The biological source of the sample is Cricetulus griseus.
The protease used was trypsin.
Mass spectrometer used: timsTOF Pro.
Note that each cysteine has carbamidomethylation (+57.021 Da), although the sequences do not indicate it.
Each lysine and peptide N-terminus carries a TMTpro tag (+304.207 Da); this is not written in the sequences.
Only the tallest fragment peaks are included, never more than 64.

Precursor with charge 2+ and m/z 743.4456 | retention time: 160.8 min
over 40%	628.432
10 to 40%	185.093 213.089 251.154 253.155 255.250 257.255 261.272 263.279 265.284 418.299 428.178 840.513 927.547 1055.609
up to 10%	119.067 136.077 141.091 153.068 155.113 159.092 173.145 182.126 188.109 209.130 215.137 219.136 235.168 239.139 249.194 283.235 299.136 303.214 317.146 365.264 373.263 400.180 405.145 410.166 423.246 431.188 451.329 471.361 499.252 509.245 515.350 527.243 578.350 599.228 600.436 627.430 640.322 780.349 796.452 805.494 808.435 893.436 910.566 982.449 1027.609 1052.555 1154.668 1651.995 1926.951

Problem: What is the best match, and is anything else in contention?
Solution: LPIPDSQVLTV - 99%

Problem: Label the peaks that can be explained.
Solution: 219.136 (y2) | 418.299 (b1) | 515.350 (b2) | 628.432 (b3) | 840.513 (b5) | 927.547 (b6) | 1055.609 (b7) | 1154.668 (b8) | 600.436 (a3) | 1027.609 (a7) | 428.178 (int PDSQ) | 527.243 (int PDSQV)

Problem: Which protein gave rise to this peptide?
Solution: 6-phosphogluconolactonase (Pgls, A0A3L7IEA9), residues 103 to 113 (other genes whose proteins hold it: 1).

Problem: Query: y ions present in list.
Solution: y2.

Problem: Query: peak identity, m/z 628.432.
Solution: The identity of the m/z 628.432 peak is b3: the first 3 residues (LPI), charge 1+.